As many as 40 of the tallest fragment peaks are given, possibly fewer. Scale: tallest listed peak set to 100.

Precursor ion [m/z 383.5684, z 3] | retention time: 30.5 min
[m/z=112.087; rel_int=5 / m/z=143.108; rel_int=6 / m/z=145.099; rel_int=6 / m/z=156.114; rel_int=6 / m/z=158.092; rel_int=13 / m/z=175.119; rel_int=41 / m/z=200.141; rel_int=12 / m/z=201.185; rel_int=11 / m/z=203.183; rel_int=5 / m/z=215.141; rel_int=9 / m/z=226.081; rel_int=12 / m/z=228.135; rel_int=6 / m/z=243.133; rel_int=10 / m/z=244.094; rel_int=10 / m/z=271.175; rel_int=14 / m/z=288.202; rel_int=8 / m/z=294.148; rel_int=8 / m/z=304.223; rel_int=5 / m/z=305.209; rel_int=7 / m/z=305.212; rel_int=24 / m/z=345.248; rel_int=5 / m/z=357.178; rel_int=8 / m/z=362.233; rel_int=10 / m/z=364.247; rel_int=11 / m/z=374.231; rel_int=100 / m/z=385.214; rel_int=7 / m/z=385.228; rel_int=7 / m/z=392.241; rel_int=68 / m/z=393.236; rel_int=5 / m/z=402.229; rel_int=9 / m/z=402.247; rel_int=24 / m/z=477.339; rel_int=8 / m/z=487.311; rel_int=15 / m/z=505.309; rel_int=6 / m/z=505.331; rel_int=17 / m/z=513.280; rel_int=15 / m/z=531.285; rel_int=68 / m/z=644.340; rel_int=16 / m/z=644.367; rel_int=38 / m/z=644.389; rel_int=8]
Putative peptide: (itraq8)-SILENLR
Reliability: 0.99
Runners-up: none
Mods: an iTRAQ 8-plex tag on the N-terminus
Chemical formula: C43[13C]7H89N14[15N]O15
Calculated monoisotopic mass: 1147.6868 Da
Bonds covered: 6 of 6
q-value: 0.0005
From protein: Fibrinogen beta chain (FGB, A0ABI7Z0Z5)
Order not shown by the fragments: none
Fragment assignments:
- y4, 531.29
- b1, 392.24
- y1, 175.12
- y5, 644.37
- y3, 402.25
- whole tag, 305.21
- b2, 505.33
- b2-H2O, 487.31
- y4-H2O, 513.28
- y2-NH3, 271.18
- y1-NH3, 158.09
- a1, 364.25
- int. LE, 243.13
- a2, 477.34
- int. LEN, 357.18
- y2, 288.20
- y3-NH3, 385.21
- int. NL, 228.14
- imm(R-NH3), 112.09

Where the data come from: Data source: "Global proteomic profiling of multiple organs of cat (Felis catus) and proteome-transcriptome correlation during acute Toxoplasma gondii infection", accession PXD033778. The origin of the sample is Felis catus. The sample: time: 7 days post-infection. Proteins were cut into peptides with trypsin. Instrument for these spectra: TripleTOF 5600.